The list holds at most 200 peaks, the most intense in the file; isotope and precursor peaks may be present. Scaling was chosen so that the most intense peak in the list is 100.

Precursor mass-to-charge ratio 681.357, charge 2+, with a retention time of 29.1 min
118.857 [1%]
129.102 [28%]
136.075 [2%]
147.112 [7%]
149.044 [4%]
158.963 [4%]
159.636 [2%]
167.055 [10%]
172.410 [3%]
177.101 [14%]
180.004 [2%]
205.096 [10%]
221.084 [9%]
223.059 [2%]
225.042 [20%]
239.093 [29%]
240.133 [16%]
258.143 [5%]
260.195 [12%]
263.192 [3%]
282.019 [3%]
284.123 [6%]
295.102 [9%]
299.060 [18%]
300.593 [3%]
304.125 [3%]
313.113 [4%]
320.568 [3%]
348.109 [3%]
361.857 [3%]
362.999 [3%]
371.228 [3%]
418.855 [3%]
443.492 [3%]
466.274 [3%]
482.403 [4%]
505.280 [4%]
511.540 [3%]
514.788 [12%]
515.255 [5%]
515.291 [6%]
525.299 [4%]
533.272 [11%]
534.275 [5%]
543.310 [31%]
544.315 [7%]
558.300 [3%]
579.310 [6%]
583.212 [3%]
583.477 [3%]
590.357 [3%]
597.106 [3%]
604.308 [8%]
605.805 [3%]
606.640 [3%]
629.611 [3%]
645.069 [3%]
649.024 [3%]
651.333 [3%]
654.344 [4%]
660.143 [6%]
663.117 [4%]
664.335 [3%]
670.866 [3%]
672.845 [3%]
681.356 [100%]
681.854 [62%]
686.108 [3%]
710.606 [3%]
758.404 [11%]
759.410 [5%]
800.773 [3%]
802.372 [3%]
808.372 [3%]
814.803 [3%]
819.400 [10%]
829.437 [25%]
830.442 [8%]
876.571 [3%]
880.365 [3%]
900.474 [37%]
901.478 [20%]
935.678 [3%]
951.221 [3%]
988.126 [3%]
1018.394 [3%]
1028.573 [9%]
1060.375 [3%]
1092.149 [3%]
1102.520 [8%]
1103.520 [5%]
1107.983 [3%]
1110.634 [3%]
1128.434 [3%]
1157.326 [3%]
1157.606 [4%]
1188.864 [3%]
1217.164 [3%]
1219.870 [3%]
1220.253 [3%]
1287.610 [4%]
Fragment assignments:
- y_1+ +K, 147.11
- y_2+ +L, 260.20
- y_5+ +PGE, 543.31
- y_7+ +SQ, 758.40
- y_8+ +A, 829.44
- y_9+ +A, 900.47
- y_10+ +K, 1028.57
- y_10++, 514.79
- y_11+ +E, 1157.61
- y_11++, 579.31
- b_2+ +GF, 205.10
- b_5+ +EKA, 533.27
- b_6+ +A, 604.31
- b_8+ +SQ, 819.40
- b_11+ +PGE, 1102.52
- y_1-H2O+, 129.10
- y_3-H2O+, 371.23
- y_5-H2O+, 525.30
- y_6-NH3+, 654.34
- b_5-H2O+, 515.26
- b_8-NH3+, 802.37
- a_2+, 177.10
- a_5+, 505.28
- parent-NH3++, 672.85
- parent++, 681.36
- internal-EK-H2O, 240.13
- internal-EK, 258.14
- internal-PGE, 284.12
- y_10++ 13C, 515.29
- b_5+ 13C, 534.28
- y_5+ 13C, 544.32
- parent++ 13C, 681.85
- y_7+ 13C, 759.41
- y_8+ 13C, 830.44
- y_9+ 13C, 901.48
- b_11+ 13C, 1103.52
Proposed peptides:
- GFEKAASQPGELK, secure, 99%
Calculated monoisotopic mass: 1360.6987 Da; Cleavages seen: 8 of 12; Source protein: Carboxypeptidase E (CPE, P16870); Protein's organism: Homo sapiens

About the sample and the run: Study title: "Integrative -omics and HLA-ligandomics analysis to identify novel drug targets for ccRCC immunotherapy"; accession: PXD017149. This one is from Homo sapiens. Sample conditions: material: tumor tissue; clinical group: clear cell renal cell carcinoma; extract: HLA class II peptides (Tü39 and L243 immunoprecipitation). The samples were not digested with a protease. Acquisition: HCD on LTQ Orbitrap.